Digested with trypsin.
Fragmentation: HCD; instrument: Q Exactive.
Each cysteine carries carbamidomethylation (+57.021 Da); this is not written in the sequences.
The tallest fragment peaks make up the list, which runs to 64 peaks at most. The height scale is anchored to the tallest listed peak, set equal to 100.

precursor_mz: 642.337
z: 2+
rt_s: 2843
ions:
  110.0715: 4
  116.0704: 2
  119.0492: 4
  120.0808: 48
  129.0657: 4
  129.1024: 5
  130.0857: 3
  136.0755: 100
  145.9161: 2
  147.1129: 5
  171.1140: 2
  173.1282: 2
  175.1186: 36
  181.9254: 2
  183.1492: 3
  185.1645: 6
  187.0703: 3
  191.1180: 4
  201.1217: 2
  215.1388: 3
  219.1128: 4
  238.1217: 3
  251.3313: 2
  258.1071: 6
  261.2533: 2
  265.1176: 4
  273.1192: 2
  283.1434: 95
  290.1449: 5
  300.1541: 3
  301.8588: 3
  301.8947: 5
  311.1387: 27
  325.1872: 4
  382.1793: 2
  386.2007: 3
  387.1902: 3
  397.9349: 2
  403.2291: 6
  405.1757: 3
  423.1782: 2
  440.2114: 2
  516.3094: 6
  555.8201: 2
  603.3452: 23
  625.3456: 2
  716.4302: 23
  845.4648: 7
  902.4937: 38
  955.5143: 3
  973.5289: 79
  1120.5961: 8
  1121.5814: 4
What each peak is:
* 175.1186 = y(1)
* 290.1449 = y(2)
* 403.2291 = y(3)
* 516.3094 = y(4)
* 603.3452 = y(5)
* 716.4302 = y(6)
* 845.4648 = y(7)
* 902.4937 = y(8)
* 973.5289 = y(9)
* 1120.5961 = y(10)
* 311.1387 = b(2)
* 382.1793 = b(3)
* 273.1192 = y(2)-NH3
* 386.2007 = y(3)-NH3
* 955.5143 = y(9)-H2O
* 283.1434 = a(2)
* 129.0657 = int(AG)
* 173.1282 = int(LS-CO)
* 187.0703 = int(GE)
* 191.1180 = int(FA-CO)
* 201.1217 = int(LS)
* 219.1128 = int(FA)
* 258.1071 = int(AGE)
* 300.1541 = int(GEL)
* 405.1757 = int(FAGE)
* 120.0808 = Imm-F
* 136.0755 = Imm-Y
ID: YFAGELSIIDR (prob. 99%)
Modifications: none; Formula: C59H90N14O18; Theoretical neutral mass: 1282.6558 Da; Bonds covered: 10 of 10; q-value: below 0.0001; Observed mass: 1282.659 Da